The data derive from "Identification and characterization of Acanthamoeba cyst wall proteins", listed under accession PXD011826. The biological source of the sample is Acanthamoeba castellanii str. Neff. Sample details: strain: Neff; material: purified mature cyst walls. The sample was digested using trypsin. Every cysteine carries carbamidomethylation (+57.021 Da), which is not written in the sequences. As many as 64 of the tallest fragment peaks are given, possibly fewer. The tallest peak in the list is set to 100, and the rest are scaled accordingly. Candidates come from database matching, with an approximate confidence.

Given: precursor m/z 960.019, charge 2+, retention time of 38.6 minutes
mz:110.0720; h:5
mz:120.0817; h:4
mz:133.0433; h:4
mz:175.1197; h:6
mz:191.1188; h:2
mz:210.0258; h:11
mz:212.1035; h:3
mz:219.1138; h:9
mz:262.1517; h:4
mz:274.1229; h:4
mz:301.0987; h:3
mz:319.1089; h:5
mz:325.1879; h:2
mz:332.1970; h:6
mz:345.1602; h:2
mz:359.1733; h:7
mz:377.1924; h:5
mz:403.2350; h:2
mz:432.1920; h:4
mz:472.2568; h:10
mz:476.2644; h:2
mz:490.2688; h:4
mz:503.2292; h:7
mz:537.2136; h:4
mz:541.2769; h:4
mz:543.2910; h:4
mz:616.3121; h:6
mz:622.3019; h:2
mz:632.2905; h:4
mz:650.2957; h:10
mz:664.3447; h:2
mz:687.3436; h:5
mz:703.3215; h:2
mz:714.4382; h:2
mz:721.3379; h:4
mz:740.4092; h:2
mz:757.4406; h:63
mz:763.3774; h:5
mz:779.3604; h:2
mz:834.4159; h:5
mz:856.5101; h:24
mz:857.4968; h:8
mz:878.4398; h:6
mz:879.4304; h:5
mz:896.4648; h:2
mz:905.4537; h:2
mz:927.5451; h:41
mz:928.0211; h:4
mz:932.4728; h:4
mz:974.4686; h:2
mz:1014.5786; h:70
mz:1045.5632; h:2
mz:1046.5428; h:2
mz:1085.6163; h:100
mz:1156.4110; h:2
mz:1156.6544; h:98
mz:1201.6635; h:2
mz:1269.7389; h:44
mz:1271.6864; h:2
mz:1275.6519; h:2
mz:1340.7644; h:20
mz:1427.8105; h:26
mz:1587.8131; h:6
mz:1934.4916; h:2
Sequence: FALCSALAASAVPALVMAR, high, 99%
Modifications: only the fixed ones | Elemental formula: C85H143N23O23S2 | Intensity explained: 81% | Backbone bonds with an ion: 14 of 18 | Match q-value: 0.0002 | Taxon: Acanthamoeba castellanii | Precursor neutral mass: 1918.023 Da | Stretches of unproven order: F1-A2, P13-L15, M17-A18
Marked peaks:
ion	m/z
immonium F	120.0817
immonium C(cam)	133.0433
y1	175.1197
a2	191.1188
b2	219.1138
int(LC)	274.1229
int(CSA-H2O)	301.0987
int(CSA)	319.1089
b3	332.1970
int(ALC)	345.1602
y3	377.1924
int(ALCS)	432.1920
y4	476.2644
a6	622.3019
b6-H2O	632.2905
b6	650.2957
y7-NH3	740.4092
y7	757.4406
b7	763.3774
b8	834.4159
y8	856.5101
b9	905.4537
y9	927.5451
b10-H2O	974.4686
y10	1014.5786
y11	1085.6163
y12	1156.6544
y13	1269.7389
y14	1340.7644
y15	1427.8105
y16	1587.8131